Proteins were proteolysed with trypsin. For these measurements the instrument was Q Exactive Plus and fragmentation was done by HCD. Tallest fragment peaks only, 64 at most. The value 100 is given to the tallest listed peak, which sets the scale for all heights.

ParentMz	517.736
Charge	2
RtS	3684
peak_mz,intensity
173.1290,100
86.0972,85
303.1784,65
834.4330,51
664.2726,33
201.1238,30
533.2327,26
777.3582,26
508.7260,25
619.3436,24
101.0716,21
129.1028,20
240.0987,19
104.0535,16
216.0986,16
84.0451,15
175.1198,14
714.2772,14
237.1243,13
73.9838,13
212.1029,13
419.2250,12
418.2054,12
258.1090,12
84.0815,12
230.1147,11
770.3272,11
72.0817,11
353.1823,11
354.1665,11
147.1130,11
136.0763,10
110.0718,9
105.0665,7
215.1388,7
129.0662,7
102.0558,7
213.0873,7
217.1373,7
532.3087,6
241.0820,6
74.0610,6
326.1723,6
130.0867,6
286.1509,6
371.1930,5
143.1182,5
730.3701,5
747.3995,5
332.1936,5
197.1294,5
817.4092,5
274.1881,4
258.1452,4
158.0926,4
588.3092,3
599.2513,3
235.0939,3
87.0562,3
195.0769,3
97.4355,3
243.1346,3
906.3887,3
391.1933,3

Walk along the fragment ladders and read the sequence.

Precursor neutral mass is 1033.457 Da (m/z 517.736, charge state 2+).

We read the y series from the C-terminus, starting from water plus a proton (19.018):
y1 175.1198: +156.1020 = R
y2 303.1784: +128.0586 = Q
y3 418.2054: +115.0270 = D
y4 533.2327: +115.0273 = D
y5 664.2726: +131.0399 = M
y6 777.3582: +113.0856 = L/I
Beyond the last y ion, up to the whole peptide (MH+): 257.11 = maybe A + W, or E + Q; order not shown

b ions: N-terminus first, starting mass one proton (1.007):
b2 258.1090: +257.1017 = maybe A + W, or E + Q; order not shown
b3 371.1930: +113.0840 = L/I

That gives <gap 257.1017>LMDDQR; these steps do not settle the rest. Mass does not tell L from I, so L stands for either.

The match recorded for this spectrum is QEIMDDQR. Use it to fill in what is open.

QE accounts for the 257.1017 gap (calc. 257.101).
The whole peptide comes to 1033.450 Da, against 1033.457 measured.

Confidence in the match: secure
Explained peaks: 175.1198 y1; 303.1784 y2; 418.2054 y3; 533.2327 y4; 664.2726 y5; 777.3582 y6; 258.1090 b2; 371.1930 b3; 158.0926 y1-NH3; 286.1509 y2-NH3; 240.0987 b2-H2O; 241.0820 b2-NH3; 353.1823 b3-H2O; 354.1665 b3-NH3; 599.2513 b5-H2O; 714.2772 b6-H2O; 101.0716 a1; 230.1147 a2; 508.7260 parent-H2O^2; 215.1388 internal EI-CO; 243.1346 internal EI; 84.0451 imm. E-H2O; 86.0972 imm. L/I; 102.0558 imm. E; 104.0535 imm. M
Another precursor seems to contribute: SISQSISGQK (2+, m/z 517.78): 147.1130 y1; 201.1238 b2; 332.1936 y3; 419.2250 y4; 532.3087 y5; 619.3436 y6; 747.3995 y7; 834.4330 y8